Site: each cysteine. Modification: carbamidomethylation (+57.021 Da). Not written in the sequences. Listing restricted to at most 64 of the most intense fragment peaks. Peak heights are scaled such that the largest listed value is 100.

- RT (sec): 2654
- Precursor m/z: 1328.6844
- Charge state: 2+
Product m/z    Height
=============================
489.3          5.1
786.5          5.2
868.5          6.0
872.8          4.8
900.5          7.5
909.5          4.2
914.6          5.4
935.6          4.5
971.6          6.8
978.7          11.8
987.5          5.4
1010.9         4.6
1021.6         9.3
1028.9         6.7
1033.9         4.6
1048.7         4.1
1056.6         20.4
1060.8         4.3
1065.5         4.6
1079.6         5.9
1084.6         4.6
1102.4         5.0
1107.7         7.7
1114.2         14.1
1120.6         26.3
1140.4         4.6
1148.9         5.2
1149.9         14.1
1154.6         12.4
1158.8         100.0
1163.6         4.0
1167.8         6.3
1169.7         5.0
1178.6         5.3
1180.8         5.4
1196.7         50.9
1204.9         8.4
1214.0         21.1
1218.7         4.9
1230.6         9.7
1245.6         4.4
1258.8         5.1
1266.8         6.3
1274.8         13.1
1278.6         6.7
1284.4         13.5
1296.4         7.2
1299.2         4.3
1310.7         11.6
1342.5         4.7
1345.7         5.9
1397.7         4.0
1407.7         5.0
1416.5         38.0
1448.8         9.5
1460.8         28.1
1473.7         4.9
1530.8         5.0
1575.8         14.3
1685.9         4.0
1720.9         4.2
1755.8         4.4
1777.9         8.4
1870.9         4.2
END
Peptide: VIQPPACLGGSKHDPQAGGPAEKTGLA (probable, 90%)
Modified residues: only the fixed ones | Chemical formula: C114H186N34O37S | Calculated mass: 2655.3439 Da | Intensity explained: 43% | Bonds covered: 11 of 26 | Protein match: BolA-like protein 1 (BOLA1, A0A6J0TZN9) | Protein positions: 124-150 | Organism: Pogona vitticeps | Measured neutral mass: 2655.354 Da
Fragment assignments: y24++ 1158.8, y13 1196.7, b14 1460.8, y24-H2O++ 1149.9, b26++ 1284.4, y15 1448.8, y19 1777.9, y10 900.5, y11 971.6, b13 1345.7, a12 1180.8, y13-H2O 1178.6, y8 786.5, y5 489.3, b22++ 1084.6, y18 1720.9, b19 1870.9, b16 1685.9

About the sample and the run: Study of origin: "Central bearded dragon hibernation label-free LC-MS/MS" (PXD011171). organism=Pogona vitticeps. The peptides result from digestion with trypsin. The instrument used was Orbitrap Fusion Lumos. Expect fragment mass errors of up to 0.5 m/z.